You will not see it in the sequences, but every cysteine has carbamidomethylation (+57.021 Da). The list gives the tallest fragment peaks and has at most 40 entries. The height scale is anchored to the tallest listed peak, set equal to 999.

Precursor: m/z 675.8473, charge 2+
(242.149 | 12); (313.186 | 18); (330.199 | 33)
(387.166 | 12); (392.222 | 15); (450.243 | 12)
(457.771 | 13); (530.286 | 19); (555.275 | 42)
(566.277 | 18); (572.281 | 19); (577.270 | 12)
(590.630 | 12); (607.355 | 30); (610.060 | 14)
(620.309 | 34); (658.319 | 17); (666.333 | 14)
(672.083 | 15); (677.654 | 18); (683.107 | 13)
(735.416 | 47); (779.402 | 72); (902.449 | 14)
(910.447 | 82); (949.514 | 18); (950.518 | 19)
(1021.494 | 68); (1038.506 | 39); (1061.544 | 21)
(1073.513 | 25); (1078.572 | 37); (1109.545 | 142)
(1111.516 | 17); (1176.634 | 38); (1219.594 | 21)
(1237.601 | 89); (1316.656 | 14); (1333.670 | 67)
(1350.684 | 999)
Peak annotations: 450.243 y3 +FQR, 779.402 y5 +K[hydroxyisobutyryl]D, 910.447 y6 +M, 1038.506 y7 +Q, 1109.545 y8 +A, 555.275 y8²⁺, 1237.601 y9 +Q, 242.149 b2 +LQ, 313.186 b3 +A, 572.281 b5 +QM, 1021.494 y7-NH3, 1219.594 y9-H2O, 1350.684 precursor
Peptide matches:
1. LQAQMK[hydroxyisobutyryl]DFQR, 85%
PTMs: hydroxyisobutyrylation on K6; Chemical formula: C58H95N17O18S; Explained intensity: 73%; Cleavages seen: 6 of 9; Protein's organism: Mus musculus; Precursor neutral mass: 1349.680 Da; Order not fixed by the main ion series: K6-D7, F8-R10

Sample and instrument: Sample organism: Mus musculus. Recorded for this sample: material: kidney. Digestion: trypsin. Note that the instrument was timsTOF Pro. Fragments with a clear isotope pattern were recalculated as singly charged ions.